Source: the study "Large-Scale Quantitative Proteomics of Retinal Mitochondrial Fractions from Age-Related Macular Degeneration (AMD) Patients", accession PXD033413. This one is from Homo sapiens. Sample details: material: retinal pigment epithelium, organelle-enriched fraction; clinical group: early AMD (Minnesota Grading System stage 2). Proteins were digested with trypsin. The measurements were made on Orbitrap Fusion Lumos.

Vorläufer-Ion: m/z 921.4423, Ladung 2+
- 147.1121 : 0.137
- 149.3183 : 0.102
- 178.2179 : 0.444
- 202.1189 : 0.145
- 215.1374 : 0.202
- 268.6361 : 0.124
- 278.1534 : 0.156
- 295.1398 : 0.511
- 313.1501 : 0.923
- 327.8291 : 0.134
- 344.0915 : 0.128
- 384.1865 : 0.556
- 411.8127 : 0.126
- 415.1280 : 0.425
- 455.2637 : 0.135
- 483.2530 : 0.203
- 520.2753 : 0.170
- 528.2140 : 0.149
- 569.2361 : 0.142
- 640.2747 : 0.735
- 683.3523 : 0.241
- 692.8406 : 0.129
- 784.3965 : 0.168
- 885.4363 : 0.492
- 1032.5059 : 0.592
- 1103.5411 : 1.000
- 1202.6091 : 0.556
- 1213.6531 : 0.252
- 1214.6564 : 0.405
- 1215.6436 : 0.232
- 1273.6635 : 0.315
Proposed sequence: C(+57.02)IPSQ(-17.03)AVAFTTYELMK
How sure: 0.70
Could also be: none
Labelled peaks:
y1	147.1121
y2	278.1534
y4	520.2753
b5	569.2361
b6	640.2747
y12(2+)	692.8406
y6	784.3965
y7	885.4363
y8	1032.5059
y9	1103.5411
y10	1202.6091
y11	1273.6635